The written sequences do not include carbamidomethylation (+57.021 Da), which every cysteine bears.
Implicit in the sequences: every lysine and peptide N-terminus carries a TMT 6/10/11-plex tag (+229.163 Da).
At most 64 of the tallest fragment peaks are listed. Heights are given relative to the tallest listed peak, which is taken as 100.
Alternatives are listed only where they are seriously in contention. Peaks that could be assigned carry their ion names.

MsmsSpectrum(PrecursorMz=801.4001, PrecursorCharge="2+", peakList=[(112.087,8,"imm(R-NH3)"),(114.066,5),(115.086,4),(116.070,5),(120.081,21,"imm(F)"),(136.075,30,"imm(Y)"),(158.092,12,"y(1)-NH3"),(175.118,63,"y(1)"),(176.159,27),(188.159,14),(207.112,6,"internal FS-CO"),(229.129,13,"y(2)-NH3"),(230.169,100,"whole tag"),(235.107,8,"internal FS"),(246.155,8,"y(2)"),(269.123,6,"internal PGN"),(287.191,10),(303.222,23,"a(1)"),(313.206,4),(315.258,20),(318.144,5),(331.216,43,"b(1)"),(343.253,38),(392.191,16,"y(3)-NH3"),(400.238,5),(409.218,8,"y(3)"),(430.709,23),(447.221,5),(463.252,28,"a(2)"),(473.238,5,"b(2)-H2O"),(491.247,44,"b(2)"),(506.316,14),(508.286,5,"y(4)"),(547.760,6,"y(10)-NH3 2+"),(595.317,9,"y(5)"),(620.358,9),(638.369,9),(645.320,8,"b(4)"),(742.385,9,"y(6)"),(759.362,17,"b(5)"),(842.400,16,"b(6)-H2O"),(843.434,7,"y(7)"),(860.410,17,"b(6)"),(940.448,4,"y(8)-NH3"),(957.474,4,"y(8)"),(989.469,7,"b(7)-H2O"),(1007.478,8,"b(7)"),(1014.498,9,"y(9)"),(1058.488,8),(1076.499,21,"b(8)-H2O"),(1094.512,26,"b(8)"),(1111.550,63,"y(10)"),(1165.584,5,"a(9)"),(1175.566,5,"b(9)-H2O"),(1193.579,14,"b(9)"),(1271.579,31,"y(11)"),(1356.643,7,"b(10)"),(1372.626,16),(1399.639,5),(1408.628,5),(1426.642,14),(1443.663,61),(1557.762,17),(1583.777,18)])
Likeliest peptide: TCPGNTFSVYAR (confidence 99%)
PTMs: only the fixed ones; Elemental formula: C67[13C]4H109N18[15N]O21S; Monoisotopic mass: 1600.7871 Da; Bond coverage: 11 of 11; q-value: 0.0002; Organism: Nematostella vectensis

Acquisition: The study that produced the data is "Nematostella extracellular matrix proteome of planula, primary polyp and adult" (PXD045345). Sample source (organism): Nematostella vectensis. Protein cleavage by trypsin. Spectra were acquired on Q Exactive.